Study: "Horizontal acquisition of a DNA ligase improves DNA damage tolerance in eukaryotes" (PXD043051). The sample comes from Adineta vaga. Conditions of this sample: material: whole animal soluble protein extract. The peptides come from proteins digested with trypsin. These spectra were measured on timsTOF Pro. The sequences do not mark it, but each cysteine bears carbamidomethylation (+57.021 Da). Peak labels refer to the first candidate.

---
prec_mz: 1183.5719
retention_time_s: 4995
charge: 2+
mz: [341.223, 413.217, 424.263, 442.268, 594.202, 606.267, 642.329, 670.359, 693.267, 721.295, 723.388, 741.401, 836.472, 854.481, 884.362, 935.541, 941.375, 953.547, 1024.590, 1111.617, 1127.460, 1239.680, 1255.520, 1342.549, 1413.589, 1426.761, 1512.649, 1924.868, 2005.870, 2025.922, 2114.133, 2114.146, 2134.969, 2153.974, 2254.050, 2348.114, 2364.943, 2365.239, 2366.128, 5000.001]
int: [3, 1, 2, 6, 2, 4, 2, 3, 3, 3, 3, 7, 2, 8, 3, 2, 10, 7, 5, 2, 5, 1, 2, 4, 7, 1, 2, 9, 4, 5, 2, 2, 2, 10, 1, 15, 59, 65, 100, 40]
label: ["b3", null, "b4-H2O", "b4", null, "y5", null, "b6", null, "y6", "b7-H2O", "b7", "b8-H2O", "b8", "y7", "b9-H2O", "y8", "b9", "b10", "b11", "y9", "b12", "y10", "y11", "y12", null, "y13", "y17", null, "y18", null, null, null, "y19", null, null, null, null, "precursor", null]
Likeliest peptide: LVQTPMALVASQWGYDGNMER
Conf.: 0.99
PTMs: none
Chemical formula: C103H160N28O32S2
Calculated mass: 2365.1195 Da
Error: +4.1 ppm
Intensity explained: 52%
Backbone bonds with an ion: 14 of 20
Measured neutral mass: 2365.129 Da
Residues the ladder does not order: L1-V2, P5-M6, G17-R21